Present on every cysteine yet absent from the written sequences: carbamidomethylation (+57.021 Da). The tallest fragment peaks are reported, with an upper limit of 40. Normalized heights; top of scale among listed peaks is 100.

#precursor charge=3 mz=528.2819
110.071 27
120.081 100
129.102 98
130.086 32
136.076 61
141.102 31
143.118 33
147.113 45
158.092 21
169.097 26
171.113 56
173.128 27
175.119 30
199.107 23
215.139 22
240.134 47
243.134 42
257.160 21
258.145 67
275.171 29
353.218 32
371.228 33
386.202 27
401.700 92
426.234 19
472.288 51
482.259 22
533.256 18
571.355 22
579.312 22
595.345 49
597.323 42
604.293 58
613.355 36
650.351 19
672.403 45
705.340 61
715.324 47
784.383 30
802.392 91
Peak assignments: 147.113 -> y1; 275.171 -> y2; 533.256 -> y4; 604.293 -> y5; 705.340 -> y6; 802.392 -> y7; 401.700 -> y7++; 258.145 -> b2; 371.228 -> b3; 613.355 -> b5; 129.102 -> y1-H2O; 130.086 -> y1-NH3; 257.160 -> y2-H2O; 386.202 -> y3-H2O; 784.383 -> y7-H2O; 240.134 -> b2-H2O; 353.218 -> b3-H2O; 482.259 -> b4-H2O; 595.345 -> b5-H2O; 141.102 -> internal-PA-CO; 169.097 -> internal-PA; 171.113 -> internal-PT-CO; 199.107 -> internal-PT; 215.139 -> internal-LE-CO; 243.134 -> internal-LE
Call: EKLEIPAPTAEEQK
Certainty: 99%
Not ruled out: n/a
Modifications: none
Matched intensity: 66%
Bonds covered: 9 of 13

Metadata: The proteins had been digested by trypsin. Measured on Q Exactive (HCD).